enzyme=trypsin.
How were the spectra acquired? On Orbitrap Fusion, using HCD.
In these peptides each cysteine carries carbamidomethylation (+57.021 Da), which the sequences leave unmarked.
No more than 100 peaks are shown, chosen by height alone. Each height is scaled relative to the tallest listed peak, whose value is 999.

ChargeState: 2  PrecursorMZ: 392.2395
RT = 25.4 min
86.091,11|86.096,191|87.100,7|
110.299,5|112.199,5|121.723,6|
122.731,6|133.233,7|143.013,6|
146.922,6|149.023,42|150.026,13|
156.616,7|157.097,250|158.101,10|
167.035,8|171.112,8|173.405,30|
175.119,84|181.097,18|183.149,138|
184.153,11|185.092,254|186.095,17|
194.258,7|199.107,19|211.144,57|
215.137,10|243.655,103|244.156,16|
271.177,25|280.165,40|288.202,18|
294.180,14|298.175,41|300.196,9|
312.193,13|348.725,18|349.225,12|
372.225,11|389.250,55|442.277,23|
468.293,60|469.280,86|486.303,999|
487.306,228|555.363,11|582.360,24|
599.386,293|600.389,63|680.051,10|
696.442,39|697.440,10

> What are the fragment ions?
175.119: y1 +R
288.202: y2 +L
389.250: y3 +T
486.303: y4 +P
243.655: y4^2
599.386: y5 +L
300.196: y5^2
696.442: y6 +P
348.725: y6^2
185.092: b2 +SP
298.175: b3 +L
271.177: y2-NH3
372.225: y3-NH3
468.293: y4-H2O
469.280: y4-NH3
582.360: y5-NH3
280.165: b3-H2O
157.097: a2
171.112: int. PT-CO
181.097: int. PT-H2O
183.149: int. PL-CO
199.107: int. PT
211.144: int. PL
215.137: int. TL
294.180: int. LPT-H2O
312.193: int. LPT
86.096: L/I immonium
87.100: L/I immonium iso1
158.101: a2 iso1
184.153: int. PL-CO iso1
186.095: b2 iso1
244.156: y4^2 iso1
349.225: y6^2 iso1
487.306: y4 iso1
600.389: y5 iso1
697.440: y6 iso1

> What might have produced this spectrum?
{"SPLPTLR": "99%"}

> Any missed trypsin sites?
Zero.

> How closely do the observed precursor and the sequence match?
Calculation gives m/z 392.2398, hence an error of -0.8 ppm.